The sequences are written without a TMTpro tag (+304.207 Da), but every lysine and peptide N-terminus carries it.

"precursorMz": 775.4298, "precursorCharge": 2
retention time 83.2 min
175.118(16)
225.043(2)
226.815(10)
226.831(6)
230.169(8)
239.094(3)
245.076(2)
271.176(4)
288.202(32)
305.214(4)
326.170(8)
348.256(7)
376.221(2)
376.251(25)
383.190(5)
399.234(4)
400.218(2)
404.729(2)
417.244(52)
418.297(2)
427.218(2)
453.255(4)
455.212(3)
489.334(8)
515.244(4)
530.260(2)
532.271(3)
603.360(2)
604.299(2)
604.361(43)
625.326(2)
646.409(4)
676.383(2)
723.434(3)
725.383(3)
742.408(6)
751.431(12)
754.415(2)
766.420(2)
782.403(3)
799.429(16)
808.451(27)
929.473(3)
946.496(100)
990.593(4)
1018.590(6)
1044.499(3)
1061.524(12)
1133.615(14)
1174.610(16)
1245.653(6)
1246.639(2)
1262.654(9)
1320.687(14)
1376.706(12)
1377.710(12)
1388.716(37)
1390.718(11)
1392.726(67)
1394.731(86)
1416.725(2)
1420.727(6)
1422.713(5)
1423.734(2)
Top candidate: ALDFGPIDELR
ID confidence: 99%
PTMs: only the fixed ones
Calculated mass: 1548.8472 Da
Explained intensity: 59%
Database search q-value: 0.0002
Residues whose order the peaks leave open: P6-I7
Peak annotations:
175.118: y1
245.076: internal-DE
271.176: y2-NH3
288.202: y2
305.214: cleaved tag
326.170: internal-PID
348.256: a1
376.251: b1
383.190: internal-GPID
399.234: y3-H2O
400.218: y7^2
417.244: y3
455.212: internal-PIDE
489.334: b2
515.244: y4-NH3
532.271: y4
604.361: b3
723.434: a4
725.383: y6-NH3
742.408: y6
751.431: b4
766.420: prec-H2O^2
782.403: y7-NH3
799.429: y7
808.451: b5
929.473: y8-NH3
946.496: y8
990.593: a7
1018.590: b7
1044.499: y9-NH3
1061.524: y9
1133.615: b8
1174.610: y10
1262.654: b9

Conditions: The digest was prepared with trypsin. The experiment used Orbitrap Fusion Lumos as its mass spectrometer.